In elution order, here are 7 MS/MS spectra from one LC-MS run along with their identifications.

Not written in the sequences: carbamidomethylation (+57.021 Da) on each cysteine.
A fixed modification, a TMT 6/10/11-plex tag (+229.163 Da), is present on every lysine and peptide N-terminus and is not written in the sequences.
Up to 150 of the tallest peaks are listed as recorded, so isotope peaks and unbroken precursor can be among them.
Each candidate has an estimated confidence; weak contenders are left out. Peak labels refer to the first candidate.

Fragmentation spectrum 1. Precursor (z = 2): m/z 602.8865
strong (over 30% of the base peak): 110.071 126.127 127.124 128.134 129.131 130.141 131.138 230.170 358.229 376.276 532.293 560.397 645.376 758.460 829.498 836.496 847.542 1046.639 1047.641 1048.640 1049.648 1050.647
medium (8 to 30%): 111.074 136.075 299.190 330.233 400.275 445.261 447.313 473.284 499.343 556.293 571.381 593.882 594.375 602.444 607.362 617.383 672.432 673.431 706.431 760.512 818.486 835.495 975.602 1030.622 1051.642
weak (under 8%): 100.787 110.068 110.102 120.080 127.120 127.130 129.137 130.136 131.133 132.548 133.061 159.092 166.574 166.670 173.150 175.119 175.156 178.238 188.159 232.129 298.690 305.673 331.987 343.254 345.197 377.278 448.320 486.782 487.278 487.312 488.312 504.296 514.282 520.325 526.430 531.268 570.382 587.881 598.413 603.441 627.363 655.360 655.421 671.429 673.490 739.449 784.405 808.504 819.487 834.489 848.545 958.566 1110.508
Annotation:
y1	376.276
y2	447.313
y3	560.397
y5	760.512
y6	847.542
b1	358.229
b2	445.261
b3	532.293
b4	645.376
b5	758.460
b6	829.498
b3-18	514.282
b4-18	627.363
a1	330.233
a3	504.296
a4	617.383
precursor-18^2	593.882
precursor-17^2	594.375
cleaved tag	230.170
reporter	126.127
reporter	127.120
reporter	127.124
reporter	127.130
reporter	128.134
reporter	129.131
reporter	129.137
reporter	130.136
reporter	130.141
reporter	131.133
reporter	131.138
y1 isotope	377.278
y2 isotope	448.320
y6 isotope	848.545
Candidates, best first:
1) QSSILAK: almost certain
Theoretical neutral mass: 1203.7593 Da; Precursor error: -0.7 ppm; Intensity explained: 55%; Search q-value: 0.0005; Order taken from the database: none

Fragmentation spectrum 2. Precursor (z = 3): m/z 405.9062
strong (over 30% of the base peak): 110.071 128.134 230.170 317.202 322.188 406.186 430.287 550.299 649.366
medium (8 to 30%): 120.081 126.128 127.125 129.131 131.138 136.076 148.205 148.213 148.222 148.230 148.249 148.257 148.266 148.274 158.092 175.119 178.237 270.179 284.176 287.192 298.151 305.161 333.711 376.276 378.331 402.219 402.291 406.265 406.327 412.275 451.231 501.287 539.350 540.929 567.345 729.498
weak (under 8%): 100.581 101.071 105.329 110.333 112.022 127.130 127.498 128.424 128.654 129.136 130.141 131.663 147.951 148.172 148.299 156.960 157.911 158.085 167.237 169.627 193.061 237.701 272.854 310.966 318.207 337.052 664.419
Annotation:
y1	175.119
y2	322.188
y3	451.231
y4	550.299
y5	649.366
b1	317.202
b2	430.287
b3	567.345
b3^2	284.176
b4^2	333.711
y1-17	158.092
y2-17	305.161
b2-18	412.275
a2	402.291
a3	539.350
immonium H	110.071
immonium F	120.081
cleaved tag	230.170
reporter	126.128
reporter	127.125
reporter	127.130
reporter	128.134
reporter	129.131
reporter	129.136
reporter	130.141
reporter	131.138
b1 isotope	318.207
Candidates, best first:
1) SLHVVEFR: almost certain
Theoretical neutral mass: 1214.6974 Da; Precursor error: -0.6 ppm; Intensity explained: 58%; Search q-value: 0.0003; Order taken from the database: none

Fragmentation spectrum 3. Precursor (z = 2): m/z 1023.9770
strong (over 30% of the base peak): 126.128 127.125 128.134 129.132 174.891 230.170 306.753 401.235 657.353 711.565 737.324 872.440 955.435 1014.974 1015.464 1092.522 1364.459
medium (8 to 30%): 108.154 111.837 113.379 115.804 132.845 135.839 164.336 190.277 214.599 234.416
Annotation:
y6	737.324
y8	955.435
b2	401.235
b5	657.353
b7	872.440
b9	1092.522
precursor-18^2	1014.974
cleaved tag	230.170
reporter	126.128
reporter	127.125
reporter	128.134
reporter	129.132
Candidates, best first:
1) GNAGQTNYGFANSTMER: highly likely
Theoretical neutral mass: 2045.9428 Da; Precursor error: -1.6 ppm; Intensity explained: 59%; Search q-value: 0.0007; Order taken from the database: G1-N2, A3-Q5, T6-N7, Y8-G9, F10-A11, N12-R17

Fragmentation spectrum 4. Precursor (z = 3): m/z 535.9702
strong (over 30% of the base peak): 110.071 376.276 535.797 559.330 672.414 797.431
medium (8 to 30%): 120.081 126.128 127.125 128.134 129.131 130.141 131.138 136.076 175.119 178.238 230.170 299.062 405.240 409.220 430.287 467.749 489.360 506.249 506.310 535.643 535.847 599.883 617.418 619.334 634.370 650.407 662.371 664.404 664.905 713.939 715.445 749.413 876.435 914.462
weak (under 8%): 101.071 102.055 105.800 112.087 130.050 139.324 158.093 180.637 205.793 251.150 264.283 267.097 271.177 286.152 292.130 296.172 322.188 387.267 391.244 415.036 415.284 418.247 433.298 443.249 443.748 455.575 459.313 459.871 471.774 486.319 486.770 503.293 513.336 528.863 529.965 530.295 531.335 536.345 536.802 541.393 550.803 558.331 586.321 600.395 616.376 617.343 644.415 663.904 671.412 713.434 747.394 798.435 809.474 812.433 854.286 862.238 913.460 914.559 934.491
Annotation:
y1	175.119
y4	506.310
y5	634.370
y6	797.431
y7	934.491
y7^2	467.749
b2	430.287
b3	559.330
b4	672.414
b5	809.474
b5^2	405.240
b6^2	486.770
b7^2	550.803
b8^2	586.321
y1-17	158.093
y2-17	271.177
y3-17	418.247
y5-17	617.343
a3	531.335
a4	644.415
precursor-18^3	529.965
precursor-17^3	530.295
internal-LH	251.150
internal-YQ	292.130
immonium Q	101.071
immonium E	102.055
immonium H	110.071
immonium R-17	112.087
immonium F	120.081
immonium Y	136.076
cleaved tag	230.170
reporter	126.128
reporter	127.125
reporter	128.134
reporter	129.131
reporter	130.141
reporter	131.138
y6 isotope	798.435
Candidates, best first:
1) SLELHYQAFLR: almost certain
Theoretical neutral mass: 1604.8878 Da; Precursor error: +0.6 ppm; Intensity explained: 48%; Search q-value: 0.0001; Order taken from the database: S1-L2, F9-L10

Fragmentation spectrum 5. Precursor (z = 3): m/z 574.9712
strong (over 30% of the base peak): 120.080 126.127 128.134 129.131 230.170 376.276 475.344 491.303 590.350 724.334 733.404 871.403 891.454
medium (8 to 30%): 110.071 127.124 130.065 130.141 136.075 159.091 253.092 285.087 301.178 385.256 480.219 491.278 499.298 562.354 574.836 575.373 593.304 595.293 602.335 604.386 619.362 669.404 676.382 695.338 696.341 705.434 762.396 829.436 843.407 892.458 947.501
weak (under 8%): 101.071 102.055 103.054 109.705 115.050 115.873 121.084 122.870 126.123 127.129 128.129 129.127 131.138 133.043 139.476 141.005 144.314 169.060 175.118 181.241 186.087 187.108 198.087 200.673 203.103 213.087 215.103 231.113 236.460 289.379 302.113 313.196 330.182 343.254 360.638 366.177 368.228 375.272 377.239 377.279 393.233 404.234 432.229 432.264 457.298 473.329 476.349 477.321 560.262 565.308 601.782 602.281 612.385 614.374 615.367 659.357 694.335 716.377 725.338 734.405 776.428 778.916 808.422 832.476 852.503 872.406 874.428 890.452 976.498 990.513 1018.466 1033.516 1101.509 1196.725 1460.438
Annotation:
y1	376.276
y2	475.344
y3	604.386
y4	705.434
y5	852.503
b2	432.229
b3	595.293
b4	724.334
b5	871.403
b6	1018.466
y6-18^2	491.278
b7-18	1101.509
a2	404.234
a4	696.341
a5	843.407
immonium E	102.055
immonium F	120.080
immonium Y	136.075
cleaved tag	230.170
reporter	126.123
reporter	126.127
reporter	127.124
reporter	127.129
reporter	128.129
reporter	128.134
reporter	129.127
reporter	129.131
reporter	130.141
reporter	131.138
immonium F isotope	121.084
y1 isotope	377.279
y2 isotope	476.349
b4 isotope	725.338
b5 isotope	872.406
Candidates, best first:
1) DSYEFFTEVK: almost certain
Theoretical neutral mass: 1721.8918 Da; Precursor error: -0.0 ppm; Intensity explained: 46%; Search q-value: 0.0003; Order taken from the database: D1-S2

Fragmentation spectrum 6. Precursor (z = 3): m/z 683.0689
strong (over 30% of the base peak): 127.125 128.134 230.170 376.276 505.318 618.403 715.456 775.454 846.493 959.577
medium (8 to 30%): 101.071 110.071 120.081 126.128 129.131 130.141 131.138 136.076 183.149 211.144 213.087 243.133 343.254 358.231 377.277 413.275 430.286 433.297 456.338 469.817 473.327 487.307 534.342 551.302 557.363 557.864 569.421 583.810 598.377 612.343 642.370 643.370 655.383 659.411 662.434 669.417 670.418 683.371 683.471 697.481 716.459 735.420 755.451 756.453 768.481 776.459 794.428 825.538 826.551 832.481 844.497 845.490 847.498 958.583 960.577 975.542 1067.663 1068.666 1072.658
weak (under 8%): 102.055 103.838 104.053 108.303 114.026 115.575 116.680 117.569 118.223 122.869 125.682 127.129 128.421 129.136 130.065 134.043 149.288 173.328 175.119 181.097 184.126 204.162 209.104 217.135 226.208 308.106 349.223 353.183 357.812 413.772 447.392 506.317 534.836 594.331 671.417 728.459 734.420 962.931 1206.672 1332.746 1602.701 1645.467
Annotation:
y1	376.276
y2	505.318
y3	618.403
y4	715.456
y4^2	358.231
y5	844.497
y6	975.542
b1	343.254
b2	456.338
b5	775.454
b6	846.493
b7	959.577
b8	1072.658
b10	1332.746
y2-18	487.307
y4-18^2	349.223
internal-PL-28	183.149
internal-PL	211.144
internal-LE	243.133
immonium E	102.055
immonium M	104.053
immonium F	120.081
cleaved tag	230.170
reporter	126.128
reporter	127.125
reporter	127.129
reporter	128.134
reporter	129.131
reporter	129.136
reporter	130.141
reporter	131.138
y1 isotope	377.277
y2 isotope	506.317
y4 isotope	716.459
b5 isotope	776.459
b6 isotope	847.498
b7 isotope	960.577
Candidates, best first:
1) LIFGDALLMEPLEK: almost certain
Theoretical neutral mass: 2046.1841 Da; Precursor error: +0.4 ppm; Intensity explained: 59%; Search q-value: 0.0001; Order taken from the database: F3-D5

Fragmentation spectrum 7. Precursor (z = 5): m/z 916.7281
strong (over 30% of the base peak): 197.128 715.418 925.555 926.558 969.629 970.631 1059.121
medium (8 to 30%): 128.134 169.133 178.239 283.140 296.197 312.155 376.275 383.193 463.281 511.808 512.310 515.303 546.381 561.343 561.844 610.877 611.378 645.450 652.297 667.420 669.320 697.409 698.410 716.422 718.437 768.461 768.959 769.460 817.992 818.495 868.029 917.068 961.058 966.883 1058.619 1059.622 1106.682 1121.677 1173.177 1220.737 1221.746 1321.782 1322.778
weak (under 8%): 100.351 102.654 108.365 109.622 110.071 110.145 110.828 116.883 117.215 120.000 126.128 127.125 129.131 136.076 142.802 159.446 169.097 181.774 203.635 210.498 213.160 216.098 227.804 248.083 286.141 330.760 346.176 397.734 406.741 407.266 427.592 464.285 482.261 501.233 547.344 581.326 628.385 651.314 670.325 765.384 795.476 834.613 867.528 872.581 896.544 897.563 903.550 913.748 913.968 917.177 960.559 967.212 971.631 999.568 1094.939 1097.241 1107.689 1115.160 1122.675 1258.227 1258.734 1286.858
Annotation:
y1	376.275
y3	546.381
y4	645.450
y6	872.581
y7	969.629
y8	1106.682
y10	1321.782
y12^2	768.461
y13^2	817.992
y14^2	867.528
y16^2	960.559
y18^2	1058.619
y19^2	1115.160
y27^3	999.568
b3	515.303
b4	628.385
b5	715.418
b7	925.555
b9	1121.677
b10	1220.737
b5-18	697.409
a7	897.563
internal-PA	169.097
internal-PV-28	169.133
internal-PV	197.128
internal-VL	213.160
internal-NT	216.098
internal-PAN	283.140
internal-GLD	286.141
internal-PVV	296.197
internal-PVD	312.155
internal-PVDA	383.193
internal-PIPV	407.266
internal-PVDAV	482.261
internal-PVDAVV	581.326
immonium H	110.071
immonium Y	136.076
reporter	126.128
reporter	127.125
reporter	128.134
reporter	129.131
b5-18 isotope	698.410
b5 isotope	716.422
y12^2 isotope	768.959
y12^2 2nd isotope	769.460
y13^2 isotope	818.495
y14^2 isotope	868.029
b7 isotope	926.558
y16^2 isotope	961.058
y7 isotope	970.631
y7 2nd isotope	971.631
y18^2 isotope	1059.121
y18^2 2nd isotope	1059.622
y8 isotope	1107.689
b9 isotope	1122.675
b10 isotope	1221.746
y10 isotope	1322.778
Candidates, best first:
1) VADLSPIPVVLYSVPANTGLDLPVDAVVTLSQHPNIVGIK: almost certain
Theoretical neutral mass: 4578.6082 Da; Precursor error: -0.9 ppm; Intensity explained: 69%; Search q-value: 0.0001; Order taken from the database: V1-D3, P6-I7, P8-V9, L11-S13, V14-D21, P23-V24, D25-A26, T29-L30, S31-Q32, N35-I36, G38-I39

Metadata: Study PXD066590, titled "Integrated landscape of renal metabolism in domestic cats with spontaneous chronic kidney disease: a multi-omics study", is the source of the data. The sample derives from Felis catus. Proteolysis was carried out with trypsin. The instrument used was Orbitrap Fusion Lumos.